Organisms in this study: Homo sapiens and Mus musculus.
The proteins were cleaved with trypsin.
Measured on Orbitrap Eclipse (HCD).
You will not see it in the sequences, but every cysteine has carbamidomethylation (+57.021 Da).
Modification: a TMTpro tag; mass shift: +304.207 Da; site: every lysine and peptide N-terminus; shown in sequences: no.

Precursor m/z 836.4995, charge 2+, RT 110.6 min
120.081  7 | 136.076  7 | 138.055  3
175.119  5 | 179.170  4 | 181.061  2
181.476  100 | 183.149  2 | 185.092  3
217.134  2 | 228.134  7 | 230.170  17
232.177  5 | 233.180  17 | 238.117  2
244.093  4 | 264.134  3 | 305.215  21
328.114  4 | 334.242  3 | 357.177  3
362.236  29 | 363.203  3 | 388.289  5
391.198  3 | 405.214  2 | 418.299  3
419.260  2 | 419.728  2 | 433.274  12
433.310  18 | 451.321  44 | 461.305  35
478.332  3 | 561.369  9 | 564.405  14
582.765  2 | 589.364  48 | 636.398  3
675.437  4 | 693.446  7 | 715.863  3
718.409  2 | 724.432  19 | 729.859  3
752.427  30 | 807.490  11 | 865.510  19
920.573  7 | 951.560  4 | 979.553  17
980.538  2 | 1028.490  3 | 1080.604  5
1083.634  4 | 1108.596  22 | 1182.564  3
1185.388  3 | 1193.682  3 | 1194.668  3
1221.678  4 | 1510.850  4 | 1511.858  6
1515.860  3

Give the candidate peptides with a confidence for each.
GVQYLNEIK, high

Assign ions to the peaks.
136.08 [immonium Y]; 228.13 [VQ internal]; 244.09 [NE internal]; 305.22 [whole tag]; 334.24 [a1]; 357.18 [LNE internal]; 362.24 [b1]; 391.20 [VQY internal]; 405.21 [QYL internal]; 433.31 [a2]; 451.32 [y1]; 461.31 [b2]; 561.37 [a3]; 564.41 [y2]; 589.36 [b3]; 675.44 [y3-H2O]; 693.45 [y3]; 724.43 [a4]; 752.43 [b4]; 807.49 [y4]; 865.51 [b5]; 920.57 [y5]; 951.56 [a6]; 979.55 [b6]; 1080.60 [a7]; 1083.63 [y6]; 1108.60 [b7]; 1193.68 [y7-H2O]; 1194.67 [y7-NH3]; 1221.68 [b8]

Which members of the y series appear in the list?
y1, y2, y3, y4, y5 and y6.

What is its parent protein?
Elongation factor 2 (EEF2, P13639, Homo sapiens), residues 668 to 676; the same sequence is also encoded elsewhere (other genes: 1).

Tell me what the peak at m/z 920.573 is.
m/z 920.573 is labelled y5, which refers to the last 5 residues (LNEIK), charge 1+.